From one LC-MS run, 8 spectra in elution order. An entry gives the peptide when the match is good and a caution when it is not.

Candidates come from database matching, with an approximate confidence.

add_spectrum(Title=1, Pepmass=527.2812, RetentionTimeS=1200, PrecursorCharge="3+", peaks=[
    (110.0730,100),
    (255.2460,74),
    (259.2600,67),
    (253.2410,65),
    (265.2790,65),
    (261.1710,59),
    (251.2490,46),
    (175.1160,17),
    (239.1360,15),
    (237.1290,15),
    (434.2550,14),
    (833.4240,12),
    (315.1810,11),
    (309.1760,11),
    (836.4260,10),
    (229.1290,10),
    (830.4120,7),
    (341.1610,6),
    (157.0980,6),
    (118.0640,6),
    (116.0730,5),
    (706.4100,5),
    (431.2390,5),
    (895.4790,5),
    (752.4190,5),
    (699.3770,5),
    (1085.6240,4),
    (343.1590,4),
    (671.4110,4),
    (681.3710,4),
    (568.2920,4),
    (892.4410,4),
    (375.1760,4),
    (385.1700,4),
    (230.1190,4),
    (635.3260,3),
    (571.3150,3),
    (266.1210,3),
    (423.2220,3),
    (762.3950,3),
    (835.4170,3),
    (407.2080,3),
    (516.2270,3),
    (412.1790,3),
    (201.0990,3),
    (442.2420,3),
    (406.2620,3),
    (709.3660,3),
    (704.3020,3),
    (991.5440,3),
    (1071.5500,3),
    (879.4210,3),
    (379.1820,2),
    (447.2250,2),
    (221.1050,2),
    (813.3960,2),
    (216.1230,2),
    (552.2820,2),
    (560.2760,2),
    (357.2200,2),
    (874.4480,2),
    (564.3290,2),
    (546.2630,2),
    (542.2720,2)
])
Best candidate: (tmtpro)-EHQEALHQQR (confident)
Matched peaks: 175.1160 y1; 431.2390 y3; 216.1230 y3^2; 568.2920 y4; 681.3710 y5; 752.4190 y6; 434.2550 b1; 571.3150 b2; 699.3770 b3; 406.2620 a1; 110.0730 H immonium

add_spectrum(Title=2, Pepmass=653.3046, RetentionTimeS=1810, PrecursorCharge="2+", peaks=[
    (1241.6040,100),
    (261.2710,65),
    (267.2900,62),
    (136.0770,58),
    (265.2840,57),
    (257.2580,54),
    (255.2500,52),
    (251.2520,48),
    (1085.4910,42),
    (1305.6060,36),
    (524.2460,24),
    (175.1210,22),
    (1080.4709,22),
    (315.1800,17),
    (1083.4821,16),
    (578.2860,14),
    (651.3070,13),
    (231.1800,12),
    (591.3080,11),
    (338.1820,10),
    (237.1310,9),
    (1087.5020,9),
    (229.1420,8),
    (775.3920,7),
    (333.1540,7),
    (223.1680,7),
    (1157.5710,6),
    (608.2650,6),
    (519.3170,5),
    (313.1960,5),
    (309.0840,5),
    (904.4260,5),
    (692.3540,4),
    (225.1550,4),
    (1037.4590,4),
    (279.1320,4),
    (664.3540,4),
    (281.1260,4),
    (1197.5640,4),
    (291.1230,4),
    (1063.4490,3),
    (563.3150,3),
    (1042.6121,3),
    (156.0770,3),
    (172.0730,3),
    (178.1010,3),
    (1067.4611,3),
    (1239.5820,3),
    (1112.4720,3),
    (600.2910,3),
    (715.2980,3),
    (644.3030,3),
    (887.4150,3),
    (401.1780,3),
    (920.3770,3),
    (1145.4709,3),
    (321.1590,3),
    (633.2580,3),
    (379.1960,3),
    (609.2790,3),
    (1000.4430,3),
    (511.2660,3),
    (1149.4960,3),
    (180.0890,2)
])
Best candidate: (tmtpro)-NGDTM(ox)EYR (fairly confident)
Matched peaks: 175.1210 y1; 338.1820 y2; 715.2980 y5; 591.3080 b3; 692.3540 b4; 321.1590 y2-17; 651.3070 y5-64; 775.3920 b5-64; 563.3150 a3; 644.3030 p-18^2; 1305.6060 p; 136.0770 Y immonium

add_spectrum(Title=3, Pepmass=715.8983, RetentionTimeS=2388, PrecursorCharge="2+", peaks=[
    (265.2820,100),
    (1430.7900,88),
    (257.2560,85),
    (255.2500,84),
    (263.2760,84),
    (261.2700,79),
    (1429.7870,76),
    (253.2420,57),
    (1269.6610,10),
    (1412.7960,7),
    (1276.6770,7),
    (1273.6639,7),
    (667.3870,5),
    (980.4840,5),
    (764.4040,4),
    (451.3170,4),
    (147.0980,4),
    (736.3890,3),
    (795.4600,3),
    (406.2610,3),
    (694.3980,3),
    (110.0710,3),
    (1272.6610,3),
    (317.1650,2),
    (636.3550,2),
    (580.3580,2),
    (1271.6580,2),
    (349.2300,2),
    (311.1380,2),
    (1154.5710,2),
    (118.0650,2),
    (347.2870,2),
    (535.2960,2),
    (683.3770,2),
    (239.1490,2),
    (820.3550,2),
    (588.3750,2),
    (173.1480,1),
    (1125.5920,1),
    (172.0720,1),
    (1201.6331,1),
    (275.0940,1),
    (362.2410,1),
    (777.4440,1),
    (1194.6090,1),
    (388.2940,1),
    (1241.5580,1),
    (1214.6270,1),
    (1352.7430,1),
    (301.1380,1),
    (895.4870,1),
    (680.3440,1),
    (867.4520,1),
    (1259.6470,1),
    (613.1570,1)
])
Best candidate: (tmtpro)-TETQSEK(tmtpro) (fairly confident)
Matched peaks: 451.3170 y1; 580.3580 y2; 667.3870 y3; 795.4600 y4; 406.2610 b1; 535.2960 b2; 636.3550 b3; 764.4040 b4; 980.4840 b6; 777.4440 y4-18; 1430.7900 p

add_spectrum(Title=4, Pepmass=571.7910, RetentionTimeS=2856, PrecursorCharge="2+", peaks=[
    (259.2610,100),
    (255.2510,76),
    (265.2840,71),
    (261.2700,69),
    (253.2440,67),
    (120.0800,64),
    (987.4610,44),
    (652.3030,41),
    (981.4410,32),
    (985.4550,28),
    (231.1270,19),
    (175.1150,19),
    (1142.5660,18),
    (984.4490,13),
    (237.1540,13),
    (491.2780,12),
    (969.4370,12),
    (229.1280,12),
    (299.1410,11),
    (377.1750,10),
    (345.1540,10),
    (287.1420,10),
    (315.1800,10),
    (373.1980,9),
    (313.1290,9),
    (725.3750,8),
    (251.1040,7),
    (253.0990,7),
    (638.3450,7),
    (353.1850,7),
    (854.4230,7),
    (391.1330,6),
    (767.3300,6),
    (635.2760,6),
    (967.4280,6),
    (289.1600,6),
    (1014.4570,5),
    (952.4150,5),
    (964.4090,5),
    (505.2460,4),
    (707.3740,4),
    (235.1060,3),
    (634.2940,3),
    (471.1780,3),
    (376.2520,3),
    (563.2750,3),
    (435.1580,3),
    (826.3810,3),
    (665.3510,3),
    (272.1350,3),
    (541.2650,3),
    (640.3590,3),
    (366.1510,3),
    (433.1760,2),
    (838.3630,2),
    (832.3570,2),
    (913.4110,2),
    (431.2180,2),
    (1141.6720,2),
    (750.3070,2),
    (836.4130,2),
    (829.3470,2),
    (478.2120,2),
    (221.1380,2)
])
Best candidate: (tmtpro)-ADFSENR (confident)
Matched peaks: 289.1600 y2; 652.3030 y5; 767.3300 y6; 376.2520 b1; 491.2780 b2; 638.3450 b3; 725.3750 b4; 854.4230 b5; 272.1350 y2-17; 634.2940 y5-18; 635.2760 y5-17; 750.3070 y6-17; 707.3740 b4-18; 836.4130 b5-18; 563.2750 p-17^2; 1142.5660 p; 120.0800 F immonium

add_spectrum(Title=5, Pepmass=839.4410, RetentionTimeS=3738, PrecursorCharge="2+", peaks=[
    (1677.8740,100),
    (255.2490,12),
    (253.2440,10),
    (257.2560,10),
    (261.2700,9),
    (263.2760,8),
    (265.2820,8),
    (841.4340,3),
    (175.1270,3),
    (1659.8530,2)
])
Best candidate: (tmtpro)-EAQEQAAALGTER (tentative)
Matched peaks: 1677.8740 p

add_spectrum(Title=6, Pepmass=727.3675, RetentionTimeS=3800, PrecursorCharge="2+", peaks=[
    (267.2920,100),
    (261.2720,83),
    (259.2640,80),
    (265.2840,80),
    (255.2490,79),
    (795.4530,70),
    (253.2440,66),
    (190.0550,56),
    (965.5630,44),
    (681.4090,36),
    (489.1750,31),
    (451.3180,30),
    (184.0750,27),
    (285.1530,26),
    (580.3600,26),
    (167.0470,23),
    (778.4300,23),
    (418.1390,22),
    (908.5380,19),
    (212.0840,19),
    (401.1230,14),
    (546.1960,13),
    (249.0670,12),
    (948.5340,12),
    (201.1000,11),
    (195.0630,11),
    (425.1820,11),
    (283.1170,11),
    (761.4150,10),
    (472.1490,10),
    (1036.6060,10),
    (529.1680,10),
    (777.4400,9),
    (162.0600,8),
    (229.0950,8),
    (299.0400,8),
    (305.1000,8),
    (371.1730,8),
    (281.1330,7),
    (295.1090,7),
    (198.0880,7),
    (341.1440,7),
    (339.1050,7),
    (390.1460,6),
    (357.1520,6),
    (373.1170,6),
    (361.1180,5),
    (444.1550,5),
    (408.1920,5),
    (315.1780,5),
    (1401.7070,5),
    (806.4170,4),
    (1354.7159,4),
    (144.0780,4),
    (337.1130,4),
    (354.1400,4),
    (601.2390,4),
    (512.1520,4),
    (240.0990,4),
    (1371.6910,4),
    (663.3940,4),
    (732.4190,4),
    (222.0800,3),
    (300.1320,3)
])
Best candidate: (ac)-M(ox)NNAGLNTEK(tmtpro) (confident)
Matched peaks: 451.3180 y1; 580.3600 y2; 681.4090 y3; 795.4530 y4; 908.5380 y5; 965.5630 y6; 1036.6060 y7; 190.0550 b1; 418.1390 b3; 489.1750 b4; 546.1960 b5; 663.3940 y3-18; 777.4400 y4-18; 778.4300 y4-17; 948.5340 y6-17; 240.0990 b2-64; 354.1400 b3-64; 472.1490 b4-17; 529.1680 b5-17; 162.0600 a1; 390.1460 a3; 285.1530 int. GLN; 300.1320 int. NNA; 357.1520 int. NNAG

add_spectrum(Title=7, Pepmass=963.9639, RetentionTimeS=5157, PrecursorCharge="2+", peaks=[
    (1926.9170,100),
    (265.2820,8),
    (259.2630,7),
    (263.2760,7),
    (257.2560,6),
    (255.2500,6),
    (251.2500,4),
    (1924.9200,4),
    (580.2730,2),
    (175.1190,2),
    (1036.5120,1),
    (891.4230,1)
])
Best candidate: (tmtpro)-C(cam)DPVDYSNSPEALR (tentative)
Matched peaks: 175.1190 y1; 1036.5120 y9; 580.2730 b2; 891.4230 b5; 1926.9170 p

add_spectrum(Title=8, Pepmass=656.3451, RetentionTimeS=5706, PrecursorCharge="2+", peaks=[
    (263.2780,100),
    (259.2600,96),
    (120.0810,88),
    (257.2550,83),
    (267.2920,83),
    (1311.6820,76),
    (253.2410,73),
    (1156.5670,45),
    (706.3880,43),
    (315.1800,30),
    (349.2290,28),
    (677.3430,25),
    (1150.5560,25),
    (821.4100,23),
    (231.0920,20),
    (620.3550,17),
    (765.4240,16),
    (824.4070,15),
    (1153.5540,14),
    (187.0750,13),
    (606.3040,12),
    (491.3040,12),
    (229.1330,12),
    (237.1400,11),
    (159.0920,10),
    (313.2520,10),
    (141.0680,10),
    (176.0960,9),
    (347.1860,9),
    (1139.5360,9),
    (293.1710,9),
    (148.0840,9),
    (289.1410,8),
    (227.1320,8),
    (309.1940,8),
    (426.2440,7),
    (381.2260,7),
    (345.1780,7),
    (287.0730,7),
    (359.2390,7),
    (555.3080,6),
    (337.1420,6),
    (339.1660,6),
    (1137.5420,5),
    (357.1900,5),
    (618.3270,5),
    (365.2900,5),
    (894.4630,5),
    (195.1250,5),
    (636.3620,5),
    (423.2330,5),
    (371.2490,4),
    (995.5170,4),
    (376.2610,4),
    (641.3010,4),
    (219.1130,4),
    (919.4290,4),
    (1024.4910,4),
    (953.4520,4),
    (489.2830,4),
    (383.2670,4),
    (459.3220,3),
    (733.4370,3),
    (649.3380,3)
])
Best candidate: (tmtpro)-ADDAFEALR (confident)
Matched peaks: 359.2390 y3; 706.3880 y6; 821.4100 y7; 606.3040 b3; 677.3430 b4; 824.4070 b5; 953.4520 b6; 1024.4910 b7; 618.3270 y5-17; 1311.6820 p; 120.0810 F immonium

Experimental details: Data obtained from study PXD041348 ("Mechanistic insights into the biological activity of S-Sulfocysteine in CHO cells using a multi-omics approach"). Sample from Cricetulus griseus. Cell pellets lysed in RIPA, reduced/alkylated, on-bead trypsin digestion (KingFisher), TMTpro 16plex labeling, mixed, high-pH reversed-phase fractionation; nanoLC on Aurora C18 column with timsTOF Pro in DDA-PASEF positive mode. The protease here was trypsin. Instrument of acquisition: timsTOF Pro.